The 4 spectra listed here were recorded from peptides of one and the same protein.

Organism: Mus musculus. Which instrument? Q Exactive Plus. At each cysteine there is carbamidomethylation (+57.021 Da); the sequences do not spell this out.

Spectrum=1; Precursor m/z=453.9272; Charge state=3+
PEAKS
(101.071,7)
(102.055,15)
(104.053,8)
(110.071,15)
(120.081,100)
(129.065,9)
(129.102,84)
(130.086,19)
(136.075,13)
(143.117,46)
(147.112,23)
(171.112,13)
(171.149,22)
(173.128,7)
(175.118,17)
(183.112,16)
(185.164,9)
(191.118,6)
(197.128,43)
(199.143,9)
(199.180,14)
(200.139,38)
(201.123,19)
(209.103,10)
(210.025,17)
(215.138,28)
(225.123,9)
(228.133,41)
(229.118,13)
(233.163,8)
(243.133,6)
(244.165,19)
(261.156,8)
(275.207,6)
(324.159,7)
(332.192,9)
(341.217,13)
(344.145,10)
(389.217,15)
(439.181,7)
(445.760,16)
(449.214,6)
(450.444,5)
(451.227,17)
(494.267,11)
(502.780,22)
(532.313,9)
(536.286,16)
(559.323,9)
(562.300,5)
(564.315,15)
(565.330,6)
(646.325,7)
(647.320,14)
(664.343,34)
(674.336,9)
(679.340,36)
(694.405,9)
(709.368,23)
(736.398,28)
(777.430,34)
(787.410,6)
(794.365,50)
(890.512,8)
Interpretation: ELINLIQCTKK
Confidence in the match: 0.99
Fragment assignments: Q immonium = 101.071, a1+ = 102.055, y1-H2O+ = 129.102, y1-NH3+ = 130.086, y1+ = 147.112, a2+ = 215.138, b2-H2O+ = 225.123, b2+ = 243.133, y2+ = 275.207, y5-NH3++ = 324.159, internal-LIN = 341.217, y6++ = 389.217, y7++ = 445.760, y8-NH3++ = 494.267, y8++ = 502.780, y4+ = 536.286, y9++ = 559.323, b5-H2O+ = 565.330, y5-NH3+ = 647.320, y5+ = 664.343, y6+ = 777.430, y7+ = 890.512

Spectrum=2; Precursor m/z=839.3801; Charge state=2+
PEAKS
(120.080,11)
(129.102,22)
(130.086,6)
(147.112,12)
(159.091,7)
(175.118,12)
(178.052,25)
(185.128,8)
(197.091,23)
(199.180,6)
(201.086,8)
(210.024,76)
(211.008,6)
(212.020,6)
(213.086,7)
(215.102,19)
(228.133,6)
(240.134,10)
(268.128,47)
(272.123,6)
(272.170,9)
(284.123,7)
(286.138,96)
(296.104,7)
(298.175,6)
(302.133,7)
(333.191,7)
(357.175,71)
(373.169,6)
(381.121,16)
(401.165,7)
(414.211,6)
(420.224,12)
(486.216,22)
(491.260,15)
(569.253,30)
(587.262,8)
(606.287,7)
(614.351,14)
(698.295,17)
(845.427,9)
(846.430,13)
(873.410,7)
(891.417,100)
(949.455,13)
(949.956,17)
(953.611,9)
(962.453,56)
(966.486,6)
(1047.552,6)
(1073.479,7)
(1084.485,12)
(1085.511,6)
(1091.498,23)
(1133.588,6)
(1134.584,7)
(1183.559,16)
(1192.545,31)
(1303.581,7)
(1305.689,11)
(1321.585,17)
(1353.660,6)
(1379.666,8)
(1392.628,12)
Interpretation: [+42.0106]-ATAAETEAPSTDASWK
Confidence in the match: 0.99
Fragment assignments: y1-H2O+ = 129.102, y1-NH3+ = 130.086, y1+ = 147.112, W immonium = 159.091, b2-H2O+ = 197.091, internal-AE = 201.086, b2+ = 215.102, b3-H2O+ = 268.128, internal-AAE = 272.123, internal-AET-H2O = 284.123, b3+ = 286.138, internal-AET = 302.133, y2+ = 333.191, b4+ = 357.175, internal-TAAE = 373.169, internal-PSTD = 401.165, y3+ = 420.224, b5+ = 486.216, y4+ = 491.260, b6-H2O+ = 569.253, b6+ = 587.262, y5+ = 606.287, b7-H2O+ = 698.295, y8-H2O+ = 873.410, y8+ = 891.417, y9+ = 962.453, y10-H2O+ = 1073.479, y10+ = 1091.498, y11+ = 1192.545, y12-H2O+ = 1303.581, y12+ = 1321.585, y13+ = 1392.628

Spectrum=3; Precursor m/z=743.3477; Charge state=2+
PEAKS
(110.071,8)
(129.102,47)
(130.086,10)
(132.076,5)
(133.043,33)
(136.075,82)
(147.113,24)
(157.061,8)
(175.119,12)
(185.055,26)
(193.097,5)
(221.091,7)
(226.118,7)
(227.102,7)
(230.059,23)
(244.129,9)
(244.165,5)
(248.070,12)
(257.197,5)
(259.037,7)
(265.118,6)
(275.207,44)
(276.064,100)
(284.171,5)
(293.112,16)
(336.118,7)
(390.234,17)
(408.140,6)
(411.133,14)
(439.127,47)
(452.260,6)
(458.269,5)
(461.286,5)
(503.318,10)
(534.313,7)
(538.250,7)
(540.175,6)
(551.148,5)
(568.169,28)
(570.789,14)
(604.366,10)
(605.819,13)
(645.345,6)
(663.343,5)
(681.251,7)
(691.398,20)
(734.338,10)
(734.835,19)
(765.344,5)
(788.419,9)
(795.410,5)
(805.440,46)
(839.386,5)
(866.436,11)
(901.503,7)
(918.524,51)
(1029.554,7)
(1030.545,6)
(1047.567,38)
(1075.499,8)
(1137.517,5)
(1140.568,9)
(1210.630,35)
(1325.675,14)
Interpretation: CDYELNSTLDKK
Confidence in the match: 0.99
Fragment assignments: y1-H2O+ = 129.102, y1-NH3+ = 130.086, a1+ = 133.043, Y immonium = 136.075, y1+ = 147.113, internal-DK = 244.129, a2+ = 248.070, y2-H2O+ = 257.197, internal-YE-CO = 265.118, y2+ = 275.207, b2+ = 276.064, internal-YE = 293.112, y3+ = 390.234, internal-DYE = 408.140, a3+ = 411.133, b3+ = 439.127, y4+ = 503.318, a4+ = 540.175, b4+ = 568.169, y5+ = 604.366, y10++ = 605.819, b5+ = 681.251, y6+ = 691.398, precursor-H2O++ = 734.338, precursor-NH3++ = 734.835, y7-NH3+ = 788.419, y7+ = 805.440, y8-NH3+ = 901.503, y8+ = 918.524, y9-H2O+ = 1029.554, y9-NH3+ = 1030.545, y9+ = 1047.567, y10+ = 1210.630

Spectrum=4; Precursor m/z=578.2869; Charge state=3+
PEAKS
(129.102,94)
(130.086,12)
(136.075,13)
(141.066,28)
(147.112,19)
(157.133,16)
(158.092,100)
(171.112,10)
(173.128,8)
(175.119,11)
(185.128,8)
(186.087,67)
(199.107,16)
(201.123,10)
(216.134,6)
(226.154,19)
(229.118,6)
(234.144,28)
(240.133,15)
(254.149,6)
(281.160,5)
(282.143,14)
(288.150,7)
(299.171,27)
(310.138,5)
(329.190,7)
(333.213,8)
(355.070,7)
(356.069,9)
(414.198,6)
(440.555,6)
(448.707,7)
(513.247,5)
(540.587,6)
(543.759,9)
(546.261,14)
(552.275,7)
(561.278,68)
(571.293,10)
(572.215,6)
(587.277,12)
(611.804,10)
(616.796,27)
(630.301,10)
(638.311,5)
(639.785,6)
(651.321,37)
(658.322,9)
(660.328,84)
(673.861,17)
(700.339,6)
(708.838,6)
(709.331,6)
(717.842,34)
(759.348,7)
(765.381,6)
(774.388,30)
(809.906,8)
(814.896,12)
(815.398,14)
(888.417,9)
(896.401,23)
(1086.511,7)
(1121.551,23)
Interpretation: NALDPTPKHECHVSK
Confidence in the match: 0.99
Fragment assignments: y1-H2O+ = 129.102, y1-NH3+ = 130.086, y1+ = 147.112, internal-AL-CO = 157.133, a2+ = 158.092, internal-PT-CO = 171.112, internal-AL = 185.128, b2+ = 186.087, internal-PT = 199.107, internal-LD-CO = 201.123, y2-H2O+ = 216.134, internal-PK = 226.154, internal-LD = 229.118, y2+ = 234.144, b3-H2O+ = 281.160, b3-NH3+ = 282.143, b3+ = 299.171, y3+ = 333.213, b4+ = 414.198, y7++ = 448.707, b10-NH3++ = 543.759, b10++ = 552.275, y9++ = 561.278, y10++ = 611.804, y5+ = 630.301, y11-H2O++ = 651.321, y11++ = 660.328, y12-H2O++ = 708.838, y12-H2O++ iso1 = 709.331, y12++ = 717.842, y6+ = 759.348, y13-H2O++ = 765.381, y13++ = 774.388, y14++ = 809.906, y7+ = 896.401, b10-NH3+ = 1086.511, y9+ = 1121.551

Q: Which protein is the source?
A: Protein TASOR (Tasor, Q69ZR9).